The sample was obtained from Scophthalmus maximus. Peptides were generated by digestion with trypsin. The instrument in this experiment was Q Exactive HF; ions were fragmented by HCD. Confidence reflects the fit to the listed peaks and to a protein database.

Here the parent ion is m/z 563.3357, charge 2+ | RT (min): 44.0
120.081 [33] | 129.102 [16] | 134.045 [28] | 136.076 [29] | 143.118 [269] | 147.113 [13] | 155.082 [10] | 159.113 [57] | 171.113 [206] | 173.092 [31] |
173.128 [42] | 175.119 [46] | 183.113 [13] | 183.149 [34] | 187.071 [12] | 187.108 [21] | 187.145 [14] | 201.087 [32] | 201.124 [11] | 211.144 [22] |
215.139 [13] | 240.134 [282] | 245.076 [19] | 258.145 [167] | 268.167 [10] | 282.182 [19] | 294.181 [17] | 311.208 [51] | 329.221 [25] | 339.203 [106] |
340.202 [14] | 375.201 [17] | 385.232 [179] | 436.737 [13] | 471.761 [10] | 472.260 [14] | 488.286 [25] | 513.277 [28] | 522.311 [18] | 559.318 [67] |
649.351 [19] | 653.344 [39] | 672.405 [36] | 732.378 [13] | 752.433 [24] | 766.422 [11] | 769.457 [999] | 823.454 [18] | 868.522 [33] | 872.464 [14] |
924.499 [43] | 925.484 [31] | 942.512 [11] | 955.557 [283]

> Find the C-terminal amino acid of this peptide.
Arginine [R].

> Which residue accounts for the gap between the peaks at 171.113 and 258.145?
The gap amounts to 87.032; the matching residue is serine (S) at residue mass 87.032.

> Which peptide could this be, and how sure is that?
1) AVSVPLALAER [almost certain, 99%]

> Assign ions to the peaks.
{"y1": 175.119, "y3": 375.201, "y4": 488.286, "y5": 559.318, "y6": 672.405, "y7": 769.457, "y7^2+": 385.232, "y8": 868.522, "y9": 955.557, "b2": 171.113, "b3": 258.145, "y7-17": 752.433, "b3-18": 240.134, "b4-18": 339.203, "a2": 143.118, "int VS-28": 159.113, "int AE-28": 173.092, "int PL-28": 183.149, "int VS": 187.108, "int AE": 201.087, "int PL": 211.144, "int PLA": 282.182}

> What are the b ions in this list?
b2 and b3.

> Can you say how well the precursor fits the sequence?
Calculated m/z: 563.3350; error: +1.3 ppm.

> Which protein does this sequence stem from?
Formimidoyltransferase-cyclodeaminase (SMAX5B_002140, A0A2U9AUW6), residues 446 to 456; it is shared, with other genes numbering 2.